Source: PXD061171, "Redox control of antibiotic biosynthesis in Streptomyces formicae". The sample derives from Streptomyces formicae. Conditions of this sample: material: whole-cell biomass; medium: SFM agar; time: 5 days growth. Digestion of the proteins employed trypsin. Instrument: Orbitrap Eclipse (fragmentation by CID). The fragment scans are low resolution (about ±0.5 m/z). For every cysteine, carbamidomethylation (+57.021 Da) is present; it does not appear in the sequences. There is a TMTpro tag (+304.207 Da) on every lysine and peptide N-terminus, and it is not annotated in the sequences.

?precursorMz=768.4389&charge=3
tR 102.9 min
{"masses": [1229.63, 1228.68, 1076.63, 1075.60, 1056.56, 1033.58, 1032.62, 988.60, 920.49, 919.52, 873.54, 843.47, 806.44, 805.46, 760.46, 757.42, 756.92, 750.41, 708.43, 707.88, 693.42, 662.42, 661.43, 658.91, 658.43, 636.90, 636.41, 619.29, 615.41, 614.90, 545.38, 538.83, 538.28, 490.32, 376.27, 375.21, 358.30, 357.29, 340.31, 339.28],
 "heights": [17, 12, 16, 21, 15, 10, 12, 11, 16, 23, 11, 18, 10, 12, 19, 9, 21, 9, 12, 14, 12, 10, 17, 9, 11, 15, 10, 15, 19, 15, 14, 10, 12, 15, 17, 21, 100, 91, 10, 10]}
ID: VSGLVLDSPVLNWETTLR
Posterior probability: 99%
Modified residues: only the fixed ones
Calculated mass: 2302.2857 Da
Mass error: +4.0 ppm
Share of listed intensity explained: 38%
Backbone bonds with an ion: 10 of 17
Measured neutral mass: 2302.295 Da
Order not shown by the fragments: V1-L4, P9-V10, T15-R18
Peak assignments:
* 490.32 = y4
* 614.90 = y10^2
* 619.29 = y5
* 636.41 = b10^2
* 658.43 = y11^2
* 661.43 = b4
* 662.42 = b4+i
* 750.41 = b12^2
* 760.46 = b5
* 805.46 = y6
* 843.47 = b13^2
* 873.54 = b6
* 919.52 = y7
* 920.49 = y7+i
* 988.60 = b7
* 1032.62 = y8
* 1075.60 = b8
* 1076.63 = b8+i
* 1228.68 = y10